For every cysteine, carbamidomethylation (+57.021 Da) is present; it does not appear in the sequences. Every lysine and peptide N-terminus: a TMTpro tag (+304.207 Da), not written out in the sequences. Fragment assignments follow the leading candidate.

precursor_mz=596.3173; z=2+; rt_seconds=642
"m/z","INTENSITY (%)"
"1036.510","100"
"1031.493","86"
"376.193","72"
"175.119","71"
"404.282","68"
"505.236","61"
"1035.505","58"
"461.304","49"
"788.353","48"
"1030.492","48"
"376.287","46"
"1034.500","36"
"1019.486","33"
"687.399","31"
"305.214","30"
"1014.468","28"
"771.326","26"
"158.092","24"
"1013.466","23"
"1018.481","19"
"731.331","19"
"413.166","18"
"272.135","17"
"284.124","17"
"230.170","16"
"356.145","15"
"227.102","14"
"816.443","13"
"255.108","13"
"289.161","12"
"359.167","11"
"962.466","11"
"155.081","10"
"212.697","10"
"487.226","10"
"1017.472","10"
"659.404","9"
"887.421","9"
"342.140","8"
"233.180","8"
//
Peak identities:
- 175.12: y1 +R
- 289.16: y2 +N
- 376.19: y3 +S
- 505.24: y4 +E
- 731.33: y6 +PE
- 788.35: y7 +G
- 404.28: b1 +V
- 461.30: b2 +G
- 687.40: b4 +PE
- 816.44: b5 +E
- 158.09: y1-NH3
- 272.14: y2-NH3
- 359.17: y3-NH3
- 487.23: y4-H2O
- 771.33: y7-NH3
- 376.29: a1
- 659.40: a4
- 155.08: GP internal
- 227.10: PE internal
- 284.12: GPE internal
- 356.15: PEE internal
- 413.17: GPEE internal
- 305.21: cleaved tag
Likeliest peptide: VGPEESNR, very strong
Molecular formula: C43[13C]7H83N13[15N]2O18
Calculated mass: 1190.6216 Da
Bonds covered: 6 of 7
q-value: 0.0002
Neutral mass: 1190.620 Da

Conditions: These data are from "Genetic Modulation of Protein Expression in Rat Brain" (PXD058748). The material is from Rattus norvegicus. Sample conditions: material: whole brain. Proteins were proteolysed with trypsin. Peptides were fragmented with HCD and the spectra were recorded on Orbitrap Fusion.